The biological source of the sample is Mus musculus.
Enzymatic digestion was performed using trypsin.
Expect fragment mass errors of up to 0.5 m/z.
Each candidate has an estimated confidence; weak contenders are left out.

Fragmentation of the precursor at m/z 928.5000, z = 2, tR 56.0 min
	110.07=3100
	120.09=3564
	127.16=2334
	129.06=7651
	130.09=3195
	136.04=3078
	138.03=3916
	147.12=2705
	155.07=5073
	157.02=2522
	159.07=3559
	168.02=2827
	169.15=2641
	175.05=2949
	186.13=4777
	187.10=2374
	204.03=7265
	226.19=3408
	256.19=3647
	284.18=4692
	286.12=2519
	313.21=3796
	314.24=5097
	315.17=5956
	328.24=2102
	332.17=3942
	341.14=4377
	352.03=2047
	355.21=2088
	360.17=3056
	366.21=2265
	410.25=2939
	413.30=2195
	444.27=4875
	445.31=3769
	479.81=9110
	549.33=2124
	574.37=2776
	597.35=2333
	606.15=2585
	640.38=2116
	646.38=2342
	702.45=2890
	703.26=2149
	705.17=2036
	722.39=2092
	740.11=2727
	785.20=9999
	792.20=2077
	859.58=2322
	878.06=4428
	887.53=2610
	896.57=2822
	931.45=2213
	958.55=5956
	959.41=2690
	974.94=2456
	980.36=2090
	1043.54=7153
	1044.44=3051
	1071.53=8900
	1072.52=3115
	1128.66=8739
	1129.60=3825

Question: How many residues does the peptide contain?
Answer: Residues: 17.

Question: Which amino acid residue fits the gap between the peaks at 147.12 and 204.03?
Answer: The spacing comes out at 56.91. That corresponds to glycine (G), residue mass 57.02.

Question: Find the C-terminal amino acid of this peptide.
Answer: Lysine [K].

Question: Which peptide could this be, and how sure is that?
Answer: RQFAAQANAIGPWIQGK
Assignment confidence: confident, 99%
Other candidates: n/a

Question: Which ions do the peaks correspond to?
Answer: {"immonium F": 120.09, "a1 or y1-H2O": 129.06, "y1": 147.12, "immonium W": 159.07, "y2-H2O": 186.13, "y2": 204.03, "y3-H2O": 314.24, "y3": 332.17, "b5": 574.37, "b6": 702.45, "y7": 785.20, "b8": 887.53, "b9": 958.55, "b9 M+1": 959.41, "b10": 1071.53, "b10 M+1": 1072.52, "b11": 1128.66, "b11 M+1": 1129.60}

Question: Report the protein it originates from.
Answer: Alpha-actinin-3 (Actn3, O88990), residues 646 to 662.

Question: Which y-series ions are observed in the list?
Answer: y1, y2, y3 and y7.

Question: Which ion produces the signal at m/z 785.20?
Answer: The peak at m/z 785.20 belongs to y7, i.e. the last 7 residues (GPWIQGK), charge 1+.